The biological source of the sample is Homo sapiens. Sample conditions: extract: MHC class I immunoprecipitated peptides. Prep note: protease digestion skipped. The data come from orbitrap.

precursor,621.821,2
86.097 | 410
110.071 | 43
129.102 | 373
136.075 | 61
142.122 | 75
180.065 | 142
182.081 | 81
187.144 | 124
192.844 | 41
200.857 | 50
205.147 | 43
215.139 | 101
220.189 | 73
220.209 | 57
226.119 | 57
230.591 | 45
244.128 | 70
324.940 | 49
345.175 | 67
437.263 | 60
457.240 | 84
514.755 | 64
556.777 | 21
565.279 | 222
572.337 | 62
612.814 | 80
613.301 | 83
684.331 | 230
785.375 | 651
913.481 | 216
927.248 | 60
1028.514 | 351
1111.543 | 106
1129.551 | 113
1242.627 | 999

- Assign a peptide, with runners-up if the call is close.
  ITDKTARTSSY (99%)

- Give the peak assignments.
  86.097: immonium L/I
136.075: immonium Y
182.081: y1
187.144: a2
215.139: b2
244.128: DK internal
345.175: TDK internal
457.240: y8^2+
514.755: y9^2+
565.279: y10^2+
612.814: precursor-H2O^2+
613.301: y5
684.331: y6
785.375: y7
913.481: y8
1028.514: y9
1111.543: y10-H2O
1129.551: y10
1242.627: precursor

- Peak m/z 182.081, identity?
  m/z 182.081 is due to y1, that is, the last residue (Y), charge 1+.